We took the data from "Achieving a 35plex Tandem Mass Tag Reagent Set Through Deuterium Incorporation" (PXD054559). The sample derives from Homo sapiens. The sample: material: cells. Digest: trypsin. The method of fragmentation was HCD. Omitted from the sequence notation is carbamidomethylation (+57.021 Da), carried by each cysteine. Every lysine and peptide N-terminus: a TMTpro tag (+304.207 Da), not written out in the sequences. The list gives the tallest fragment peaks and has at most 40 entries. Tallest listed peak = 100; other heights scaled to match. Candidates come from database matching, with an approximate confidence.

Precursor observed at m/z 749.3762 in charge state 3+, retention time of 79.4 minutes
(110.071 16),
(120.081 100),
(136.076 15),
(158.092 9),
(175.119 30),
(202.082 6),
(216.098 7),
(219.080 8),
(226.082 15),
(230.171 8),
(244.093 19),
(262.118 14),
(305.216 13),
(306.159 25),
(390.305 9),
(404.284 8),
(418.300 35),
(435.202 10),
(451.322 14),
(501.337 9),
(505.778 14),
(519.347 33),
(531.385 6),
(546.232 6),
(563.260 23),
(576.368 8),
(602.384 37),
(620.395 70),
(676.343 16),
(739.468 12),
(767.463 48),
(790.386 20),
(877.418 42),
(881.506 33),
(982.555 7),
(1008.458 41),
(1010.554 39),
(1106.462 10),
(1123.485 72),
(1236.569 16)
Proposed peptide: LTTFNEIDMSNIQEMR (prob. 99%)
Modified residues: only the fixed ones | Mass error: +1.1 ppm | Backbone bonds with an ion: 15 of 15 | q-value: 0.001 | Protein match: Dihydrolipoyllysine-residue succinyltransferase component of 2-oxoglutarate dehydrogenase complex, mitochondrial (DLST, P36957) | Species: Homo sapiens | Measured neutral mass: 2245.107 Da | Specificity: one end was not made by the enzyme | Order not fixed by the main ion series: none
Fragment annotation: [(175.119, "y(1)"), (306.159, "y(2)"), (435.202, "y(3)"), (563.260, "y(4)"), (676.343, "y(5)"), (790.386, "y(6)"), (877.418, "y(7)"), (1008.458, "y(8)"), (1123.485, "y(9)"), (1236.569, "y(10)"), (418.300, "b(1)"), (519.347, "b(2)"), (620.395, "b(3)"), (767.463, "b(4)"), (881.506, "b(5)"), (1010.554, "b(6)"), (158.092, "y(1)-NH3"), (546.232, "y(4)-NH3"), (1106.462, "y(9)-NH3"), (501.337, "b(2)-H2O"), (602.384, "b(3)-H2O"), (390.305, "a(1)"), (739.468, "a(4)"), (982.555, "a(6)"), (202.082, "SN internal"), (216.098, "NE-CO internal"), (219.080, "MS internal"), (226.082, "NE-H2O internal"), (244.093, "NE internal"), (262.118, "FN internal"), (120.081, "F immonium"), (305.216, "intact tag")]